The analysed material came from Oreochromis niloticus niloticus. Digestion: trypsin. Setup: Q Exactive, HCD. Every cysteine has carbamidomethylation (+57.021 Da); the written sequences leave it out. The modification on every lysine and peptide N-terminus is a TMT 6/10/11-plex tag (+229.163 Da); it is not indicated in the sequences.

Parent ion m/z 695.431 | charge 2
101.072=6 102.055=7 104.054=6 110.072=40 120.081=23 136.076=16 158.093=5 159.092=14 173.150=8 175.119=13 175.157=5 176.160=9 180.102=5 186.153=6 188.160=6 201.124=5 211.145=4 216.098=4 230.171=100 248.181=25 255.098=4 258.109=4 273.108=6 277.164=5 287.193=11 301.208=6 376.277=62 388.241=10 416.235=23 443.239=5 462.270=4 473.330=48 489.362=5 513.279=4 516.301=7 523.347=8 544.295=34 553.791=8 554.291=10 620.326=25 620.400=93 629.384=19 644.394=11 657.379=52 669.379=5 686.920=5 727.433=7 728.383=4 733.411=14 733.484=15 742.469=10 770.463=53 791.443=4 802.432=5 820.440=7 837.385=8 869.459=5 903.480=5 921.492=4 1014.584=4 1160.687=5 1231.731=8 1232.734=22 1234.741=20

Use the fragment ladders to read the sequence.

Converting the precursor at m/z 695.431 (2+) to neutral mass gives 1388.847 Da.

y series from the C-terminal end, starting value H2O + H+ (19.018):
y1 376.277: +357.259 = K(+229.16)
y2 523.347: +147.070 = F
y3 620.400: +97.053 = P
y4 733.484: +113.084 = L/I
Whole peptide (MH+) minus the last y ion: 656.37 = a gap, not read here

b series | from N-terminus | start H+ (1.007):
b1 287.193: +286.186 = G with the terminal +229.16
b2 416.235: +129.042 = E
b3 544.295: +128.060 = Q
b4 657.379: +113.084 = L/I
b5 770.463: +113.084 = L/I
b7 1014.584: +244.121 = a gap that fits F + P, or L/I + M (order open)
Taking water and the last b ion from MH+ leaves 357.26 = K(+229.16)

GEQLLPFK matches; calculated mass 1388.843 Da. Telling L from I takes more than these masses.

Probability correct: 99%
Fragment matches:
101.072	immonium Q
102.055	immonium E
120.081	immonium F
211.145	internal-LP
230.171	cleaved tag
258.109	internal-EQ
287.193	b_1+
376.277	y_1+
388.241	a_2+
416.235	b_2+
516.301	a_3+
523.347	y_2+
544.295	b_3+
620.400	y_3+
629.384	a_4+
657.379	b_4+
686.920	prec-NH3++
733.484	y_4+
742.469	a_5+
770.463	b_5+
1014.584	b_7+